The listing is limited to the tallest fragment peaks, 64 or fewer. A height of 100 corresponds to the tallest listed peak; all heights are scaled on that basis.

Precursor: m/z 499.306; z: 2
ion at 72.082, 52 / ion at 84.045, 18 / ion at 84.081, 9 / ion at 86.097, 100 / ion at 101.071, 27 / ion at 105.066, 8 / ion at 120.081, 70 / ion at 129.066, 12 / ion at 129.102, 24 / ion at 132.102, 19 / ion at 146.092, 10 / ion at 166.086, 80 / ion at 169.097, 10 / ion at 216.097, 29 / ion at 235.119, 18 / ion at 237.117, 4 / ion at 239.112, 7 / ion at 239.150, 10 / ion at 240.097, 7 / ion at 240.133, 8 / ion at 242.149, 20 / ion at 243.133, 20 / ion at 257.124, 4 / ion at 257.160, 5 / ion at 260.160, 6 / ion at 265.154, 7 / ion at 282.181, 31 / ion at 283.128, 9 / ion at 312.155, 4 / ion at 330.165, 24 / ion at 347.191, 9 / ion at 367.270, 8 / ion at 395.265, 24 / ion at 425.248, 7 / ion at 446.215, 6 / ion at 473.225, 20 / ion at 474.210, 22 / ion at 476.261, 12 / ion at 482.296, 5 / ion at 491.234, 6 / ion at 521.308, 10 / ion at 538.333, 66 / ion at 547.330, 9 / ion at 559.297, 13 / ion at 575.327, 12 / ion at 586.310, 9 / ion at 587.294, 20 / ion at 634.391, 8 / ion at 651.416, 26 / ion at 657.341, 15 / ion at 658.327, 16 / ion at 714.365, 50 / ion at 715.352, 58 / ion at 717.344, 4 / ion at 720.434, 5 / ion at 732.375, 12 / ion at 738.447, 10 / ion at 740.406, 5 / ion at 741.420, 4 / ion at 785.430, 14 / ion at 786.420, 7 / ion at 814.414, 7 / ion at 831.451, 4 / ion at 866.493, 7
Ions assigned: 132.102 y1 +L, 260.160 y2 +Q, 347.191 y3 +S, 257.160 b2 +KQ, 425.248 b4 +PA, 538.333 b5 +I, 651.416 b6 +I, 738.447 b7 +S, 242.149 y2-H2O, 243.133 y2-NH3, 330.165 y3-NH3, 239.150 b2-H2O, 240.133 b2-NH3, 521.308 b5-NH3, 634.391 b6-NH3, 720.434 b7-H2O, 282.181 int PAI, 395.265 int PAII, 482.296 int PAIIS, 84.045 Imm-Q-NH3, 84.081 Imm-K-NH3, 86.097 Imm-L/I, 101.071 Imm-Q
Plausible peptides:
1. KQPAIISQL - secure, 99%
Modified residues: none | Elemental formula: C45H80N12O13 | Monoisotopic mass: 996.5968 Da | Bonds covered: 6 of 8 | Taxon: Homo sapiens | Neutral mass: 996.597 Da | Residues the ladder does not order: K1-Q2, P3-A4

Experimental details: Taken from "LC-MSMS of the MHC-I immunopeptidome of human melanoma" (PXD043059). Species of origin: Homo sapiens. Sample details: extract: MHC class I immunoprecipitated peptides. Undigested sample; no protease applied. Source instrument: orbitrap.